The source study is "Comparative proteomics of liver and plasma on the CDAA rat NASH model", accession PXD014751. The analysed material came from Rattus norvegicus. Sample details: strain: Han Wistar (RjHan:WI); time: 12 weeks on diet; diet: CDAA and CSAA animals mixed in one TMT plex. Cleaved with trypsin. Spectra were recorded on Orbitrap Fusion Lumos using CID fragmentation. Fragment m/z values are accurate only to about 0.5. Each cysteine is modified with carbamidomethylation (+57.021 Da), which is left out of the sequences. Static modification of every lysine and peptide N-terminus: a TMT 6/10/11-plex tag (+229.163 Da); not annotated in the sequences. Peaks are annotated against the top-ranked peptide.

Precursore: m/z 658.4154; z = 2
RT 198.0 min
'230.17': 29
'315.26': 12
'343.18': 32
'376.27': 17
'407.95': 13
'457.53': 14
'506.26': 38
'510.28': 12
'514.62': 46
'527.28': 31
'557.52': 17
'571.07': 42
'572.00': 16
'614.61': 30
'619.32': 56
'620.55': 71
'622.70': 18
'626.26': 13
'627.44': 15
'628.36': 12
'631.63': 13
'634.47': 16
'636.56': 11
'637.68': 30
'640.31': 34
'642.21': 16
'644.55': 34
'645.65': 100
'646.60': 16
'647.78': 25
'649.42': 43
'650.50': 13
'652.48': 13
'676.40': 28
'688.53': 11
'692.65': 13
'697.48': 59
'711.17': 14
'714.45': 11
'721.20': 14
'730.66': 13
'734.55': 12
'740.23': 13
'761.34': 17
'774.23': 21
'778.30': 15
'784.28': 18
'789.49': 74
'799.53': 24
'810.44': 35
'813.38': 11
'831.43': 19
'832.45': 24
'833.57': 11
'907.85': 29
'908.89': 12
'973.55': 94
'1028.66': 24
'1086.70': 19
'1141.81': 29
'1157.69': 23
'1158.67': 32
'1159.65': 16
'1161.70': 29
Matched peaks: 315.26 -> a1 | 343.18 -> b1 | 506.26 -> b2 | 510.28 -> y5-NH3 | 527.28 -> y5 | 619.32 -> b3 | 640.31 -> y6 | 649.42 -> precursor-H2O²⁺ | 676.40 -> b4 | 697.48 -> y7 | 789.49 -> b5 | 810.44 -> y8 | 973.55 -> y9 | 1028.66 -> b8 | 1141.81 -> b9
Candidate: LYLGLPAALR (confidence 85%); IYLGLPAALR (confidence 10%)
The sequence fits with Ile and with Leu.
Modified residues: only the fixed ones; Elemental formula: C60[13C]4H107N14[15N]O14; Calculated monoisotopic mass: 1314.8226 Da; Mass error: -4.9 ppm; Bonds covered: 7 of 9; Measured neutral mass: 1314.816 Da